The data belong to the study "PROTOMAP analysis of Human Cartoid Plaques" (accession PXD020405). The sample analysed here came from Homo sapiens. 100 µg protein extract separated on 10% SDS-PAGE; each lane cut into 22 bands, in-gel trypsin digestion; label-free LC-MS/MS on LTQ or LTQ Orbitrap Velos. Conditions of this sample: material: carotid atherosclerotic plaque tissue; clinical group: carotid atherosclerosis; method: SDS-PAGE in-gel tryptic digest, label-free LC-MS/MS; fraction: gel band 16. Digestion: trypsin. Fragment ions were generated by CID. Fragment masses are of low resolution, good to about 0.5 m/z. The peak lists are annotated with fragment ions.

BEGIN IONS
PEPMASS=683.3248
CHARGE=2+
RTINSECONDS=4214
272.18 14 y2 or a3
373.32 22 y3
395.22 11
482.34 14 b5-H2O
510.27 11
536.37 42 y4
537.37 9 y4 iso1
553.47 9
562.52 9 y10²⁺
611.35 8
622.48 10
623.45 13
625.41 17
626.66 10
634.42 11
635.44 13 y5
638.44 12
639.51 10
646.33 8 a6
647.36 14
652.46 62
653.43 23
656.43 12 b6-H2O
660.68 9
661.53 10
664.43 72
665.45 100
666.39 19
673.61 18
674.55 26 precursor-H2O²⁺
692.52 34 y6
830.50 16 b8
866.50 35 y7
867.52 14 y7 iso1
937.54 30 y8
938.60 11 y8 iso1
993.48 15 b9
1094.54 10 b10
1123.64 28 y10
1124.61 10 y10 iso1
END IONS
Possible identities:
- LEGEAC(+71.04)GVYTPR - high, 90%
Chemical formula: C58H92N16O20S | Precursor error: -3.2 ppm | Matched intensity: 45% | Bond coverage: 8 of 11 | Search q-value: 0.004 | Protein: Insulin-like growth factor-binding protein 2 (IGFBP2, P18065) | Protein positions: 93-104